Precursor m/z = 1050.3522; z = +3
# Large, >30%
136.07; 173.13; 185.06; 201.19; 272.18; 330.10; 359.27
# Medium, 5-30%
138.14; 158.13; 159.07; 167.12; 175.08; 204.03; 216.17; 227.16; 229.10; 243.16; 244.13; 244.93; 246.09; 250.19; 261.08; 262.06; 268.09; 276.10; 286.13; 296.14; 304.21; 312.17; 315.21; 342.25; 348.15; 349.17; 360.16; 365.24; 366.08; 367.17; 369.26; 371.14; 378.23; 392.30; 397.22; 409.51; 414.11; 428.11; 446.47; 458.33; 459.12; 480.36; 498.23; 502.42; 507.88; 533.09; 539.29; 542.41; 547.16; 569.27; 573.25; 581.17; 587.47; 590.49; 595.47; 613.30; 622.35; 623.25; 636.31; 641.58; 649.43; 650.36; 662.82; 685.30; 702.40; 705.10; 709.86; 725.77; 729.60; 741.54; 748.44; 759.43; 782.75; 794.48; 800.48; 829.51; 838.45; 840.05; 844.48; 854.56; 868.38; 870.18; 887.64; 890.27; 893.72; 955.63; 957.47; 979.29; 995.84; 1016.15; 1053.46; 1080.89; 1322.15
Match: SIS[Phospho]QS[Phospho]STDSYS[Phospho]SAASYT[Phospho]DSSDDEVSPR
Confidence in the match: 20%
Next best: SIS[Phospho]QS[Phospho]STDSYS[Phospho]SAASYTDS[Phospho]SDDEVSPR 15%; SIS[Phospho]QS[Phospho]STDSYS[Phospho]SAASYTDSS[Phospho]DDEVSPR 10%; SIS[Phospho]QS[Phospho]STDSYS[Phospho]SAAS[Phospho]YTDSSDDEVSPR 5%
Observed mass: 3148.035 Da
Assigned peaks for the first candidate: 136.07 is immonium Y | 158.13 is y(1)-NH3 | 173.13 is a(2) | 175.08 is y(1) | 201.19 is b(2) | 272.18 is y(2) | 342.25 is y(3)-NH3 | 359.27 is y(3) | 360.16 is y(3) iso1 | 458.33 is y(4) | 587.47 is y(5) | 702.40 is y(6) | 868.38 is b(8)-H3PO4 | 1053.46 is b(9)

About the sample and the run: The biological source of the sample is Mus musculus. Acquisition was done on Orbitrap Fusion Lumos. Fragment m/z values are accurate only to about 0.5.